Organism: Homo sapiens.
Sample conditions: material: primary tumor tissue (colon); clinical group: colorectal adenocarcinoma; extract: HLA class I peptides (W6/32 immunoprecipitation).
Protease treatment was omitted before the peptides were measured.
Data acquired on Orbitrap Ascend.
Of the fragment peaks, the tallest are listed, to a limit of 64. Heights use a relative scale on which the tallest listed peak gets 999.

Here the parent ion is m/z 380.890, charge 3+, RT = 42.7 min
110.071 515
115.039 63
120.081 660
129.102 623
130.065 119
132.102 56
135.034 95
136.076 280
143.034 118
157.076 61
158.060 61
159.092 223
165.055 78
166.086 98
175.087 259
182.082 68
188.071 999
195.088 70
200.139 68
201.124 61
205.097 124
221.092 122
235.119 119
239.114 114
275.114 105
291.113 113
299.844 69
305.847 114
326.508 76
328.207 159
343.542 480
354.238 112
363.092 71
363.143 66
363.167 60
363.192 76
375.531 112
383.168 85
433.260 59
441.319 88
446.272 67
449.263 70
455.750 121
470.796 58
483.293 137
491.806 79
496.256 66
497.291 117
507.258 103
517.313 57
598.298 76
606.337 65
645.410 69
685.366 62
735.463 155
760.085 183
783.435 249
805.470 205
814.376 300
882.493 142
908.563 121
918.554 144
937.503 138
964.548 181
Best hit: HTSGIKKALW 0.99
Mods: none | Protein's organism: Homo sapiens
What each peak is: 110.071: immonium H, 159.092: immonium W, 805.470: b8-H2O, 918.554: b9-H2O, 205.097: y1, 239.114: b2, 383.168: b4, 645.410: y5, 496.256: b5, 606.337: b6-H2O, 517.313: y4